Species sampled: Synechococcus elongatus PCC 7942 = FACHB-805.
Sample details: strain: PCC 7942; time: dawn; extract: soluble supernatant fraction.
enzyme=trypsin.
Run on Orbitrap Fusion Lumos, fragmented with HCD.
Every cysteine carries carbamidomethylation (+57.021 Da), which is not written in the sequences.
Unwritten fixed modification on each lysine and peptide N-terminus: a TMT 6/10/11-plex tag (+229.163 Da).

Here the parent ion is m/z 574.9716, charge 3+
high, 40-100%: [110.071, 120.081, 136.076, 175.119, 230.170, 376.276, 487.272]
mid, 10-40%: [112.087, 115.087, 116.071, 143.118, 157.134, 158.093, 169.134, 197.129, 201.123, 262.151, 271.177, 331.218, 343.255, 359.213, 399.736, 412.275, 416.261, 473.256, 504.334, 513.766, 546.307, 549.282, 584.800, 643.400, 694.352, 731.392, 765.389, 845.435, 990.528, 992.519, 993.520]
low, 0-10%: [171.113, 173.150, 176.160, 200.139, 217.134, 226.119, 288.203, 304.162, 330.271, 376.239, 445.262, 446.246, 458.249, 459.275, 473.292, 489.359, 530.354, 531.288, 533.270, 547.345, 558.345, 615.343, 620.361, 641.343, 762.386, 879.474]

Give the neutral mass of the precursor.
By the relation M = (m/z − 1.00728) × 3, M is 1721.893 Da.

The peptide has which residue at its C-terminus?
It is arginine (R).

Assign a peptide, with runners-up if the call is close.
EQPFNLAYDQLR
Reliability: 0.99
Could also be: none

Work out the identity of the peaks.
* 112.09 = imm R-17
* 120.08 = imm F
* 136.08 = imm Y
* 158.09 = y1-17
* 175.12 = y1
* 230.17 = cleaved tag
* 271.18 = y2-17
* 288.20 = y2
* 331.22 = a1
* 359.21 = b1
* 416.26 = y3
* 446.25 = int. FNLA
* 459.28 = a2
* 487.27 = b2
* 531.29 = y4
* 694.35 = y5
* 731.39 = b4
* 765.39 = y6
* 845.44 = b5
* 992.52 = y8
* 993.52 = y8 iso1

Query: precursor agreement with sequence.
Against the calculated m/z of 574.9719, the error is -0.6 ppm.

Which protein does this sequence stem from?
Processing protease (Synpcc7942_1226, Q31NW3), residues 139 to 150; the same sequence is also encoded elsewhere (other genes: 2).